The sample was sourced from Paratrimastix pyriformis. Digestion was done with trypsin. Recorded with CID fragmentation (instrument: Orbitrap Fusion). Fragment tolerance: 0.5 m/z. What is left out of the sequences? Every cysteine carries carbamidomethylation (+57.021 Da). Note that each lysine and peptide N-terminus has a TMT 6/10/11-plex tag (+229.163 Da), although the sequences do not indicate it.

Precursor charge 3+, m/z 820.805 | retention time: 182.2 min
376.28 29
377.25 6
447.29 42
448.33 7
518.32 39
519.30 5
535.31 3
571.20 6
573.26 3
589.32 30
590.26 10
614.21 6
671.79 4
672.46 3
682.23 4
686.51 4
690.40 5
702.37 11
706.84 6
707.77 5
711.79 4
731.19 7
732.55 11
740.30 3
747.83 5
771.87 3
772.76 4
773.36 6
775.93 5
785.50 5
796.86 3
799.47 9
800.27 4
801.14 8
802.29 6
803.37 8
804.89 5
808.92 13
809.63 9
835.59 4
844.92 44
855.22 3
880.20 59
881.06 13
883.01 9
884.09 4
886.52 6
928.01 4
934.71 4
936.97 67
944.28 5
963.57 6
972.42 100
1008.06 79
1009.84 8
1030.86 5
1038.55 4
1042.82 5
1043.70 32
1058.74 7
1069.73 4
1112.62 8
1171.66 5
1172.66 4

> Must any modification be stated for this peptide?
No, none to report.

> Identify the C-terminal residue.
K = lysine.

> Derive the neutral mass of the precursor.
A neutral mass of 2459.393 Da follows from (m/z − 1.00728) × 3.

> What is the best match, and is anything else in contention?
{"MVILLSDGICDGIAAIAAAK": "99%"}

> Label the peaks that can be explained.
{"y1": 376.28, "y1 iso1": 377.25, "y2": 447.29, "y2 iso1": 448.33, "y3": 518.32, "y3 iso1": 519.30, "b3": 573.26, "y4": 589.32, "y4 iso1": 590.26, "b4": 686.51, "y5 or y12 2+": 702.37, "b5": 799.47, "b13 2+": 808.92, "b14 2+": 844.92, "b15 2+": 880.20, "b6": 886.52, "b16 2+": 936.97, "b17 2+": 972.42, "b9": 1171.66, "b9 iso1": 1172.66}

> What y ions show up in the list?
y1, y2, y3 and y4.

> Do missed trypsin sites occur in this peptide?
Zero missed sites.

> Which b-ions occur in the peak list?
b3, b4, b5, b6, b9, b13, b14, b15, b16 and b17.

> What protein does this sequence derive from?
VWFA domain-containing protein (PAPYR_3525, A0ABQ8USZ3), residues 884 to 903.